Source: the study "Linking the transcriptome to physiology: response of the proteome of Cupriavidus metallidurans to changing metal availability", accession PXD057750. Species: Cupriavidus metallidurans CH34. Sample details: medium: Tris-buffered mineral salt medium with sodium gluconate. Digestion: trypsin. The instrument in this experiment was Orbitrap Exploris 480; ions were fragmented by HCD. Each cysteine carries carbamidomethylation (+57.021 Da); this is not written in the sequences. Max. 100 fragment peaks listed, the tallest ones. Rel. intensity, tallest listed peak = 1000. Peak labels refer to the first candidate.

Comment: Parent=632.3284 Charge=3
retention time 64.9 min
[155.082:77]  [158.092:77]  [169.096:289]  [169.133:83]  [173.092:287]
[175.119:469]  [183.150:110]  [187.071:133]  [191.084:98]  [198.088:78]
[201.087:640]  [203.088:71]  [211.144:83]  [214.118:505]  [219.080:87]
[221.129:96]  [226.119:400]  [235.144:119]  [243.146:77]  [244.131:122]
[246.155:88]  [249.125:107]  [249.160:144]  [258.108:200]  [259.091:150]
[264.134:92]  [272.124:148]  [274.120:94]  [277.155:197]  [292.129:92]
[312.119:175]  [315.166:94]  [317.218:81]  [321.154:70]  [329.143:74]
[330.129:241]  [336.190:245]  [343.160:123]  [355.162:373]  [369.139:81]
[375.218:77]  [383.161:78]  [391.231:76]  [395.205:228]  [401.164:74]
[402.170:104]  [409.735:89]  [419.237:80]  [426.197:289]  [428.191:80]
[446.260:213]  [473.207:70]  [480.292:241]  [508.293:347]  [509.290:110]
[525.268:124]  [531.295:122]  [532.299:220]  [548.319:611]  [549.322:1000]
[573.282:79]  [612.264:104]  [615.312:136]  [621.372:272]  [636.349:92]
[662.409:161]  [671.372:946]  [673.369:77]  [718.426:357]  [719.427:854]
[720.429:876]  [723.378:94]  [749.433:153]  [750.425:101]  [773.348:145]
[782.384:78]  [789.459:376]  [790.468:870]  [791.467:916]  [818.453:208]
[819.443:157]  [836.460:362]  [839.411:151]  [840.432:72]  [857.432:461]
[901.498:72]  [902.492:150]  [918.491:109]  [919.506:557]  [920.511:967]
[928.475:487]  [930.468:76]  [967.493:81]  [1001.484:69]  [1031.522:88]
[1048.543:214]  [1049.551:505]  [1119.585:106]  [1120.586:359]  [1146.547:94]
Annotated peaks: y3 317.22 | y4 446.26 | y6 671.37 | y6^2 336.19 | y8 857.43 | y9 928.48 | y11 1146.55 | b4 395.21 | b5 508.29 | b6 621.37 | b7 749.43 | b7^2 375.22 | b8 836.46 | b9 967.49 | b8-18 818.45 | b8-17 819.44 | b8-18^2 409.74 | a5 480.29 | int AGE 258.11 | int QEA 329.14 | int EPQ 355.16 | int PQEA 426.20 | int PQEAV 525.27
Candidates, best first:
1) LGSHIIQSMAGEPQEAVK (confident)
Modifications: none; Monoisotopic mass: 1893.9618 Da; Precursor error: +0.8 ppm; Intensity explained: 25%; Bonds covered: 10 of 17; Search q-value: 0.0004; Observed mass: 1893.963 Da; Peptide ends: one end was not made by the enzyme; Order taken from the database: L1-H4, G11-E12, P13-Q14, A16-K18